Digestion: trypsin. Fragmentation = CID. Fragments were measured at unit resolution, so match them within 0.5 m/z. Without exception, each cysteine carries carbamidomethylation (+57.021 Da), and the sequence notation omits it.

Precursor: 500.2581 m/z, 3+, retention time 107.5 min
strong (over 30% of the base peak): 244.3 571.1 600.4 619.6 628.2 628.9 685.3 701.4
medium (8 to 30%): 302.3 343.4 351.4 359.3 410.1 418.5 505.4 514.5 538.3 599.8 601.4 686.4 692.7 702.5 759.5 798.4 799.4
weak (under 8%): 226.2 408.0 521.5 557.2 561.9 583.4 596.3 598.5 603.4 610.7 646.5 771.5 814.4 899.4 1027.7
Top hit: KFDFM[Oxidation]ITQLDPK
How sure: 99%
Modified residues: oxidation on M5 | Elemental formula: C69H107N15O20S | Theoretical neutral mass: 1497.7538 Da | Explained intensity: 81% | Bond coverage: 7 of 11 | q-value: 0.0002 | Protein match: 30S ribosomal protein S1 (B9G79_12765, A0A1Z3NA98) | Protein positions: 165-176 | Measured neutral mass: 1497.752 Da | Stretches of unproven order: K1-F4, P11-K12
Peak identities:
* 244.3 = y2
* 359.3 = y3
* 600.4 = y5
* 701.4 = y6
* 351.4 = y6++
* 814.4 = y7
* 408.0 = y7++
* 538.3 = b4
* 685.3 = b5
* 343.4 = b5++
* 798.4 = b6
* 899.4 = b7
* 1027.7 = b8
* 514.5 = b8++
* 571.1 = b9++
* 628.2 = b10++
* 226.2 = y2-H2O
* 583.4 = y5-NH3
* 603.4 = y10-H2O++
* 505.4 = b8-H2O++
* 561.9 = b9-H2O++
* 619.6 = b10-H2O++
* 601.4 = y5 isotope
* 686.4 = b5 isotope
* 702.5 = y6 isotope
* 799.4 = b6 isotope